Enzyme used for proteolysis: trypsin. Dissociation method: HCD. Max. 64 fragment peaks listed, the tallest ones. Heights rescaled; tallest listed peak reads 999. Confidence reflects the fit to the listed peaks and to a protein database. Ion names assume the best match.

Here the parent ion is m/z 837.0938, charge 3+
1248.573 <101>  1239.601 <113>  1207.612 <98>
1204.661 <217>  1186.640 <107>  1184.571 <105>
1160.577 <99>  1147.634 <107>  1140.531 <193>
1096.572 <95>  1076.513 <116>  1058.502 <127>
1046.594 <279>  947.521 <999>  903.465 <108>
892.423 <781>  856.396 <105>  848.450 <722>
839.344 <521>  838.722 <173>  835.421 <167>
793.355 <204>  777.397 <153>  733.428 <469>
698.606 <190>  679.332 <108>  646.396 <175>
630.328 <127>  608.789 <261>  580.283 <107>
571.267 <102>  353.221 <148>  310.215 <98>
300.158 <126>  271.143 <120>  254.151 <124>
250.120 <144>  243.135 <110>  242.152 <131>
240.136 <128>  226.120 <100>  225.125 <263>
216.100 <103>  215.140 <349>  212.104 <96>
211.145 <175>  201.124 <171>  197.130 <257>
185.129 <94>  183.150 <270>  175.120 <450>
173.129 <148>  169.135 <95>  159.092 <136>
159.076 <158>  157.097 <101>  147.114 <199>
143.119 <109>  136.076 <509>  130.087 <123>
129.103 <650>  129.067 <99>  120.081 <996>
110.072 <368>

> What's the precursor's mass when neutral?
That works out to 2508.260 Da: (m/z − 1.00728) × 3.

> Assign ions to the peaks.
175.120 → y1+ +R
646.396 → y6+
733.428 → y7+ +S
848.450 → y8+ +D
947.521 → y9+ +V
1046.594 → y10+ +V
1147.634 → y11+ +T
1204.661 → y12+ +G
197.130 → b2+ +VP
630.328 → b7+
777.397 → b8+ +F
892.423 → b9+ +D
1076.513 → b11+ +PS
1186.640 → y12-H2O+
1058.502 → b11-H2O+
169.135 → a2+
129.067 → int AG
159.076 → int TG
173.129 → int TV-CO
201.124 → int TV
215.140 → int IT
216.100 → int AGS
226.120 → int PAG
120.081 → Imm-F

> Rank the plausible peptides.
VPAGSFAFDPSTGAGTVVDSGTVITR
Match confidence: confident, 99%
Also possible: -

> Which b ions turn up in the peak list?
b2, b7, b8, b9 and b11.

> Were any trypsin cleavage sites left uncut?
None present.

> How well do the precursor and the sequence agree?
+4.0 ppm, based on a calculated m/z of 837.0905.